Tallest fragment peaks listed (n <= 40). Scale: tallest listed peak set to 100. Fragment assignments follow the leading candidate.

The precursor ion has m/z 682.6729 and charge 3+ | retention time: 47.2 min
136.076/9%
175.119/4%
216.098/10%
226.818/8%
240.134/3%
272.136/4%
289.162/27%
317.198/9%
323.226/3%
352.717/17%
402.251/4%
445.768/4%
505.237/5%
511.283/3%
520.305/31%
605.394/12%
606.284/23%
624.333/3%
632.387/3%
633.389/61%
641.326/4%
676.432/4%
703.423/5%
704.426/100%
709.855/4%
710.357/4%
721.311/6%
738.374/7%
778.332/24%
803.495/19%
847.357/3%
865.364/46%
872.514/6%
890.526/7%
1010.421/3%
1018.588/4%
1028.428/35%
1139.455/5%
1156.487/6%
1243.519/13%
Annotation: y1 at 175.119 | y2 at 289.162 | y4 at 505.237 | y5 at 606.284 | y6 at 721.311 | y7 at 778.332 | y8 at 865.364 | y9 at 1028.428 | y10 at 1156.487 | y11 at 1243.519 | b3 at 520.305 | b4 at 633.389 | b5 at 704.426 | b6 at 803.495 | b7 at 890.526 | b8 at 1018.588 | y2-NH3 at 272.136 | y8-H2O at 847.357 | y9-H2O at 1010.421 | y10-NH3 at 1139.455 | b7-H2O at 872.514 | a4 at 605.394 | a5 at 676.432 | internal SQ at 216.098 | Imm-Y at 136.076
Peptide: [TMTpro]-GTGIAVSQYSGDTTDNR, 99%
Precursor error: -0.9 ppm
Explained intensity: 85%
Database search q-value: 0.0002
Order not fixed by the main ion series: G1-G3, T14-D15

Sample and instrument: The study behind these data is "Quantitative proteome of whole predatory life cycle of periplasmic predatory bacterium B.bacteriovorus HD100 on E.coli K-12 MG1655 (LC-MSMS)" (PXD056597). Derived from Bdellovibrio bacteriovorus HD100. Recorded for this sample: strain: HD100 and K-12 MG1655; material: cell pellet; genotype: wild type; medium: Ca/HEPES buffer. Proteolytic enzyme: trypsin. MS instrument: Orbitrap Fusion Lumos.